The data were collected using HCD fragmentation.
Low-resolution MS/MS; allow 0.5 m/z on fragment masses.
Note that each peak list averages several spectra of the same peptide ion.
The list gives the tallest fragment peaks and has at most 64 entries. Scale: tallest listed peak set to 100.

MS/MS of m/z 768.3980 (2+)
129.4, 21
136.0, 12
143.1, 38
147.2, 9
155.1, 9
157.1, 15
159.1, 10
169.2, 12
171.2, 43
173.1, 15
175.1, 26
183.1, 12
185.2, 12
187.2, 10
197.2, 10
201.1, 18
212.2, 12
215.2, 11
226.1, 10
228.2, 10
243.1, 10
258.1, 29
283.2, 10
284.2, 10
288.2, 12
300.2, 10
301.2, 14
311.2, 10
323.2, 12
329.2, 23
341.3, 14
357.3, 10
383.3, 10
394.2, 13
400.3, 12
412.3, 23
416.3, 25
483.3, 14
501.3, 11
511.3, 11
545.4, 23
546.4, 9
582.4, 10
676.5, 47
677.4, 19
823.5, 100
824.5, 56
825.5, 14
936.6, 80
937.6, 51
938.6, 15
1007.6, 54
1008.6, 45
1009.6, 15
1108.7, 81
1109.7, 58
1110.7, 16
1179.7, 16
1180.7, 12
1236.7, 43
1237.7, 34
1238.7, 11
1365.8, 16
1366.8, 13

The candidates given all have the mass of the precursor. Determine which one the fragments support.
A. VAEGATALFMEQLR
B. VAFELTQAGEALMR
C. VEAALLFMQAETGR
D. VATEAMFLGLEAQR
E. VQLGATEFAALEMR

Result: A, VAEGATALFMEQLR.

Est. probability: 99%
Assignments: 175.1 (y1) | 288.2 (y2) | 416.3 (y3) | 545.4 (y4) | 676.5 (y5) | 823.5 (y6) | 936.6 (y7) | 1007.6 (y8) | 1108.7 (y9) | 1179.7 (y10) | 1236.7 (y11) | 1365.8 (y12) | 171.2 (b2) | 300.2 (b3) | 357.3 (b4) | 157.1 (y1-H2O) | 511.3 (b6-H2O) | 582.4 (b7-H2O) | 143.1 (a2) | 329.2 (a4) | 400.3 (a5) | 501.3 (a6) | 546.4 (y4 M+1) | 677.4 (y5 M+1) | 824.5 (y6 M+1) | 937.6 (y7 M+1) | 1109.7 (y9 M+1) | 1180.7 (y10 M+1) | 1237.7 (y11 M+1) | 1366.8 (y12 M+1)